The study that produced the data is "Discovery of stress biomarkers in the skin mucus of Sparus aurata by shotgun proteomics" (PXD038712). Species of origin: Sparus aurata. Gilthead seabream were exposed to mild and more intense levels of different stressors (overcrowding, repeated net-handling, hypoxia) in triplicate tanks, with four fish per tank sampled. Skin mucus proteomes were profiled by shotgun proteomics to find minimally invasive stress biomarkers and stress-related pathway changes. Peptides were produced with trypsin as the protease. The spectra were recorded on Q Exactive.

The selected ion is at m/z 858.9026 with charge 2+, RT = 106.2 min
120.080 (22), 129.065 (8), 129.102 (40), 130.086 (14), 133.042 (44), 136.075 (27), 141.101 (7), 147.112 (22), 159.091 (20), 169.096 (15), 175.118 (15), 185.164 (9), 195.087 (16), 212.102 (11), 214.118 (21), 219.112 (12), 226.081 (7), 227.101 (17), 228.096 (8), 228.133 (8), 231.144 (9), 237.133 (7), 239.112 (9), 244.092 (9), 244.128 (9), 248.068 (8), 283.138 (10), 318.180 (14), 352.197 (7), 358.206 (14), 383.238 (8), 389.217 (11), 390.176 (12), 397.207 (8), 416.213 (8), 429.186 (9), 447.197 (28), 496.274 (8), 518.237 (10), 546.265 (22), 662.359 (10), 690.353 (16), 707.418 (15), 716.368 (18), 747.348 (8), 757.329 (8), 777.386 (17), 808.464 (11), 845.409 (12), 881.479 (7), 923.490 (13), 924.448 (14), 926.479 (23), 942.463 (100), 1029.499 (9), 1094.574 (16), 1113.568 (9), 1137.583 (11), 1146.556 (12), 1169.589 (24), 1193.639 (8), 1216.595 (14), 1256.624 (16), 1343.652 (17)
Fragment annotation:
  390.176 y3
  447.197 y4
  546.265 y5
  716.368 y7
  845.409 y8
  942.463 y9
  1169.589 y12
  1256.624 y13
  1343.652 y14
  214.118 b3
  429.186 y4-H2O
  924.448 y9-H2O
  757.329 b9-H2O
  228.133 int(GGL)
  397.207 int(GLPE)
  496.274 int(PEGLV)
  120.080 imm F
  133.042 imm C(cam)
Peptide: GGVC(+57.02)SSGGLPEGLVGHSF
ID confidence: near certain, 99%
Modifications: carbamidomethylation on C4
Chemical formula: C73H113N21O25S
Calculated mass: 1715.7937 Da
Error: -1.8 ppm
Matched intensity: 40%
Order not shown by the fragments: G1-V3, G7-L9, G12-L13, H16-F18